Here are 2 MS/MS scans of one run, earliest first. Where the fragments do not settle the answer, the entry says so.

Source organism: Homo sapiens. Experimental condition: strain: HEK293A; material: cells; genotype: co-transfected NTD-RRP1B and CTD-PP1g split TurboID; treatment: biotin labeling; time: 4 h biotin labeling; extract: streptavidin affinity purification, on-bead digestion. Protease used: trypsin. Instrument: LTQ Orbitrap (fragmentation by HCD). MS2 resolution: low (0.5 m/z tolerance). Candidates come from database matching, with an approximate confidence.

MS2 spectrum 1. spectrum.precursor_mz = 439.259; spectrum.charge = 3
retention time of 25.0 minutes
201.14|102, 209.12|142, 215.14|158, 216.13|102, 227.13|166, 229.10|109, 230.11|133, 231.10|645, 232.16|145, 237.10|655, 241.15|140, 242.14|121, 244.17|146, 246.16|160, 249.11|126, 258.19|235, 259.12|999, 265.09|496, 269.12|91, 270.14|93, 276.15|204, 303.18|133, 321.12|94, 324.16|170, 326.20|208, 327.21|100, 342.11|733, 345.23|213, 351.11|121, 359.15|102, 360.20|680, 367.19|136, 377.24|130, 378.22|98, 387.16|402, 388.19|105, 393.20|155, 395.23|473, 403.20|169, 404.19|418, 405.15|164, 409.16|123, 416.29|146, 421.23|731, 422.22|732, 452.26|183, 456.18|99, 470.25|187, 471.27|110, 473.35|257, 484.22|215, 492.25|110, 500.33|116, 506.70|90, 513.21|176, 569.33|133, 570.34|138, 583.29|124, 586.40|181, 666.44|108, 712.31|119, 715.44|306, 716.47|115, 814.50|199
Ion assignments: y2 246.16, y3 345.23, y4 473.35, y4++ 237.10, y5 586.40, y6 715.44, y7 814.50, b2 276.15, b7++ 422.22, y2-NH3 229.10, b2-NH3 259.12, b3-H2O 387.16, b4-H2O 484.22, b5-H2O 583.29, b6-H2O 712.31, b3-H2O iso1 388.19, y6 iso1 716.47
Top hit: QFEPVEIKVVK, 99%
Monoisotopic mass: 1314.7547 Da
Source protein: Protein SPT2 homolog (SPTY2D1, Q68D10)
Residues: 180-190
Taxon: Homo sapiens
Precursor neutral mass: 1314.755 Da

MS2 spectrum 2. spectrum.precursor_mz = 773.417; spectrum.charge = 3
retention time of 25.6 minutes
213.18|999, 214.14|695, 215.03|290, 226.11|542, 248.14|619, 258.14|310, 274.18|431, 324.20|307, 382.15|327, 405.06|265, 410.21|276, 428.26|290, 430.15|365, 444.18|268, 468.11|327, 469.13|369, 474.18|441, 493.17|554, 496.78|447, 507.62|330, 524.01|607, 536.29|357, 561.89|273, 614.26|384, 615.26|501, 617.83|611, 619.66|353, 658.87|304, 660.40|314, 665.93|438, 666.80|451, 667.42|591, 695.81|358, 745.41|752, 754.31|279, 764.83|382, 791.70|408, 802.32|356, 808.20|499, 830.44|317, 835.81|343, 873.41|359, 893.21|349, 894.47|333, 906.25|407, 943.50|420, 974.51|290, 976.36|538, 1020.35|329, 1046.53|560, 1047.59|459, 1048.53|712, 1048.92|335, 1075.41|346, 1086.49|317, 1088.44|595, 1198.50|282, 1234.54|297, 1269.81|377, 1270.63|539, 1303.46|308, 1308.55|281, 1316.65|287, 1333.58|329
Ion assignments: no assignments
Top hit: not identified
Precursor neutral mass: 2317.229 Da